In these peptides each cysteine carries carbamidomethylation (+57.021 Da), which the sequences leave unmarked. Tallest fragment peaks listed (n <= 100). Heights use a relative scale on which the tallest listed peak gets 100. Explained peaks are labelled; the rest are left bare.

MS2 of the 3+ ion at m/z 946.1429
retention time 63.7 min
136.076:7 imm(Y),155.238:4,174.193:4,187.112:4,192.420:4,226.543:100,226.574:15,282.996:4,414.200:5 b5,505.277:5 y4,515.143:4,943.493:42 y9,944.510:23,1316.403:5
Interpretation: VDAGAVDQLKGETYVSM(ox)LPGGQVTTQR
How sure: toss-up

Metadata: Taxon: Fomitopsis pinicola. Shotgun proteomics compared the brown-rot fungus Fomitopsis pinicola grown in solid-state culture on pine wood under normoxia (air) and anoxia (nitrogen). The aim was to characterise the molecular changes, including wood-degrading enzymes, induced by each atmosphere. Proteolytic enzyme: trypsin. Measurements were performed with Orbitrap Exploris 480 as the instrument.